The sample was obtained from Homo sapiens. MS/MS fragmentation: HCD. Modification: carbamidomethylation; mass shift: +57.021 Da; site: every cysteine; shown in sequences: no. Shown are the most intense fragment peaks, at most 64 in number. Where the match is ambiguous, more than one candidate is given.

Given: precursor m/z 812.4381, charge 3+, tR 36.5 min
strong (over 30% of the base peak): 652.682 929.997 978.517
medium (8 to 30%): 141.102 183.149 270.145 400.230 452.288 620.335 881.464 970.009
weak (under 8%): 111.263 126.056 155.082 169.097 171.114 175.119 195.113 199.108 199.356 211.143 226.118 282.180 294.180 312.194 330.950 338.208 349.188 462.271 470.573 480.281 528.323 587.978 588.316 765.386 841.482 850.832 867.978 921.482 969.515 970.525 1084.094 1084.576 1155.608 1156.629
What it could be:
1) APTPIPPPITSHAGQEEALKPQR	99%
Modified residues: none
Formula: C108H175N31O33
Precursor mass error: -1.8 ppm
Bond coverage: 11 of 22
From protein: Uncharacterized protein C8orf74 (C8orf74, Q6P047)
Protein positions: 261-283
Stretches of unproven order: A1-P2, P4-I5, P8-A13, G14-Q15, E17-L19, P21-Q22
What each peak is:
141.102 → a2
169.097 → b2
171.114 → int(PT-28)
175.119 → y1
183.149 → int(PI-28)
195.113 → int(PP)
199.108 → int(PT)
211.143 → int(PI)
226.118 → int(PQ)
270.145 → b3
294.180 → int(TPI-18)
312.194 → int(TPI)
349.188 → b4-18
400.230 → y3
452.288 → a5
462.271 → b5-18
480.281 → b5
528.323 → y4
841.482 → y7
881.464 → y16^2+
921.482 → y17-17^2+
929.997 → y17^2+
969.515 → y18-18^2+
970.009 → y18-17^2+
970.525 → y8
978.517 → y18^2+
1155.608 → y10